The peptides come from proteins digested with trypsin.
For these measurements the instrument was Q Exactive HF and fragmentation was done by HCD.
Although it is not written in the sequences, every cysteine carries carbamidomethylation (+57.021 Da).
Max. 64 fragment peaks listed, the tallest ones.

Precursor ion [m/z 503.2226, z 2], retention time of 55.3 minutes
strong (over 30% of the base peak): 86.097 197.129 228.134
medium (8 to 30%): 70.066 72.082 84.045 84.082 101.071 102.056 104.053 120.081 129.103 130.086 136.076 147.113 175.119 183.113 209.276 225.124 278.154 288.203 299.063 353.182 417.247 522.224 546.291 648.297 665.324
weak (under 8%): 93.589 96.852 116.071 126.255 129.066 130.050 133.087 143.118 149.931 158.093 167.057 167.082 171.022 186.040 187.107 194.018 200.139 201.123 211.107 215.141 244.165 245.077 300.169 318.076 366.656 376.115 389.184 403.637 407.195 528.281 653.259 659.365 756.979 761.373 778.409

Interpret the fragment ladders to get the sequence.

Taking the precursor at m/z 503.2226 with its charge of 2+, we get a neutral mass of 1004.431 Da.

y series, read from the C-terminus, starting from water plus a proton (19.018):
y1 147.113: +128.095 = K
y2 278.154: +131.041 = M
y3 407.195: +129.041 = E
y4 522.224: +115.029 = D
y5 653.259: +131.035 = M
Subtracting the last y ion from MH+: 352.18 = an unresolved gap

b series, N-terminal residue first, counted from a proton (1.007):
b ion 225.124: +224.117 = an unresolved gap
b ion 353.182: +128.058 = Q

From these steps alone: (224.117 Da)QMDEMK.

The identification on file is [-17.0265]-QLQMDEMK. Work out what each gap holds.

224.117: [-17.0265]-QL, 224.116 by calculation
Whole peptide: calculated 1004.431 Da, measured 1004.431.

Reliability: very strong, 99%
Marked peaks: 147.113 is y1+, 278.154 is y2+, 407.195 is y3+, 522.224 is y4+, 653.259 is y5+, 225.124 is b2+, 353.182 is b3+, 129.103 is y1-H2O+, 130.086 is y1-NH3+, 389.184 is y3-H2O+, 84.045 is a1+, 197.129 is a2+, 376.115 is internal MDE, 84.082 is immonium K-NH3, 86.097 is immonium L/I, 101.071 is immonium Q, 102.056 is immonium E, 104.053 is immonium M